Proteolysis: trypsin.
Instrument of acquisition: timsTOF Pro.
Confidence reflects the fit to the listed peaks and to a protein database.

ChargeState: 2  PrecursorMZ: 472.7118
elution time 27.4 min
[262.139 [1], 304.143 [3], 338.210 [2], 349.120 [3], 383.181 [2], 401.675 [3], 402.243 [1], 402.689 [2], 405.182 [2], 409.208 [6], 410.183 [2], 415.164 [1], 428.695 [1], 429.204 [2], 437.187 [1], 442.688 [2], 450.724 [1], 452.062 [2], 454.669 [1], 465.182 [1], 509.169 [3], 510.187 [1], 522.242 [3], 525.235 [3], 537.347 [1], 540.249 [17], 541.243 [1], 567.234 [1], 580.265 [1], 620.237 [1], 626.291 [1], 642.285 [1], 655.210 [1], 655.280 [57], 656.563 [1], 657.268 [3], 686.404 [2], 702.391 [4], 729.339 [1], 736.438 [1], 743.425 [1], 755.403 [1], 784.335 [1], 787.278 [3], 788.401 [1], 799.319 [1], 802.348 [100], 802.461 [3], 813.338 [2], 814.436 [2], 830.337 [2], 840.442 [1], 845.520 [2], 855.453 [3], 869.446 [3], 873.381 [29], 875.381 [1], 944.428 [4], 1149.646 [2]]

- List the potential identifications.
  AAFDMFDK (0.99)

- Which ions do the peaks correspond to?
  y6 (802.35), y5 (655.28), y7 (873.38), y4 (540.25), y3 (409.21), y6 2+ (401.68), int DMFD (509.17), y4-H2O (522.24), b4 (405.18), y2 (262.14), int AFDM (465.18), y6-H2O (784.34), y7 2+ (437.19)

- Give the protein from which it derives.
  EF-hand domain-containing protein (L916_16813, W2IA05), residues 26 to 33; number of other genes with the same peptide: 3.

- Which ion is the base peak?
  The signal at m/z 802.348 is annotated y6: the last 6 residues (FDMFDK), charge 1+.

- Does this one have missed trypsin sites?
  No.

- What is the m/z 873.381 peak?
  m/z 873.381 is identified as y7, representing the last 7 residues (AFDMFDK), charge 1+.